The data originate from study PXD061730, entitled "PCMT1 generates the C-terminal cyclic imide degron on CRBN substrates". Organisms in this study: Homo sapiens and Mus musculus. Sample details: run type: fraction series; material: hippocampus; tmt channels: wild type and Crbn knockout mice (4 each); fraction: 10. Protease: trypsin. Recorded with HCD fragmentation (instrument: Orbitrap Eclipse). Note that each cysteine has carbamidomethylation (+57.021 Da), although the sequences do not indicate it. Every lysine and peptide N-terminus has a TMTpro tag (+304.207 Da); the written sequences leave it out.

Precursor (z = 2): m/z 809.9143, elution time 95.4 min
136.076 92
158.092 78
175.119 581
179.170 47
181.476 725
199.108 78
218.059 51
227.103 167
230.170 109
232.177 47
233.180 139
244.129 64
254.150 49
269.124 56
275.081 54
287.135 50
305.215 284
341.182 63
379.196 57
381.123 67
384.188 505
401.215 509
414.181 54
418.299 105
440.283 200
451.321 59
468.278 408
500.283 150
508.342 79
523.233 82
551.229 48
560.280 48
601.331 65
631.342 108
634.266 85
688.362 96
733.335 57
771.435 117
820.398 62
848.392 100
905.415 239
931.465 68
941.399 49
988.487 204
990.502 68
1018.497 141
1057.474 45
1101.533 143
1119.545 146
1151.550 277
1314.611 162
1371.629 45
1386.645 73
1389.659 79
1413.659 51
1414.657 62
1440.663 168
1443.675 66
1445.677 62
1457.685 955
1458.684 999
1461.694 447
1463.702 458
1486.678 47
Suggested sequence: YYGCGLTVPER - very high
Modified residues: only the fixed ones
Chemical formula: C66[13C]7H112N16[15N]2O21S
Cleavages seen: 9 of 10
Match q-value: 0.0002
Protein: Arsenite methyltransferase (As3mt, Q91WU5)
Organism: Mus musculus
Neutral mass: 1617.814 Da
Order not shown by the fragments: P9-E10
Ions assigned: imm Y at 136.08 | y1-NH3 at 158.09 | y1 at 175.12 | int(GCG) at 275.08 | y2-NH3 at 287.14 | cleaved tag at 305.22 | int(YGC) at 381.12 | y3-NH3 at 384.19 | y3 at 401.22 | a1 at 440.28 | b1 at 468.28 | y4 at 500.28 | y5 at 601.33 | b2 at 631.34 | b3 at 688.36 | y7 at 771.44 | a4 at 820.40 | b4 at 848.39 | b5 at 905.42 | y8 at 931.47 | y9 at 988.49 | a6 at 990.50 | b6 at 1018.50 | b7-H2O at 1101.53 | b7 at 1119.55 | y10 at 1151.55